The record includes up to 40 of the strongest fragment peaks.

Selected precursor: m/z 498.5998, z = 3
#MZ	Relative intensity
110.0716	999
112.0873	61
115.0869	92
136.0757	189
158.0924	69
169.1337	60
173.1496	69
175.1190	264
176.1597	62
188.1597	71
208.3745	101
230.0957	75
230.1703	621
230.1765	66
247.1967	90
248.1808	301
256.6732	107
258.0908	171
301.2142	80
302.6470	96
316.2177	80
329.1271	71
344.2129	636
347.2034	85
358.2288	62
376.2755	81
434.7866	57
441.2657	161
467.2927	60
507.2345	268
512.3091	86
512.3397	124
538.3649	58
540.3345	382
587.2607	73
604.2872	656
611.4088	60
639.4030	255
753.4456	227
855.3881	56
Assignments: 110.0716 [Imm-H], 112.0873 [Imm-R-NH3], 158.0924 [y1-NH3], 175.1190 [y1], 230.0957 [internal PC[Carbamidomethyl]-CO], 230.1703 [tag ion], 258.0908 [internal PC[Carbamidomethyl]], 302.6470 [y5++], 316.2177 [a1], 329.1271 [internal PC[Carbamidomethyl]A], 344.2129 [b1], 347.2034 [y3], 441.2657 [b2], 507.2345 [y4], 512.3397 [a3], 540.3345 [b3], 587.2607 [y5-NH3], 604.2872 [y5], 611.4088 [a4], 639.4030 [b4], 753.4456 [b5], 855.3881 [y7]
Putative peptide: [TMT6plex]-NPVVNHPC[Carbamidomethyl]ATR
Estimated confidence: 0.99
Formula: C60[13C]4H105N20[15N]O18S
Monoisotopic mass: 1492.7772 Da
Mass error: +0.3 ppm
Explained intensity: 76%
Cleavages seen: 9 of 10
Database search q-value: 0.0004
Precursor neutral mass: 1492.778 Da
Residues whose order the peaks leave open: A9-T10

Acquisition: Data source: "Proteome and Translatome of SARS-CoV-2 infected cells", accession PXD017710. Sample source (organism): Homo sapiens. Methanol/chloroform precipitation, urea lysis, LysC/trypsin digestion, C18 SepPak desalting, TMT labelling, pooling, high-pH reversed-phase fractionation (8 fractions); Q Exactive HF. The sample: run type: fraction series; material: cells; fraction: 5. Digest: trypsin. Instrument = Q Exactive HF; fragmentation = HCD.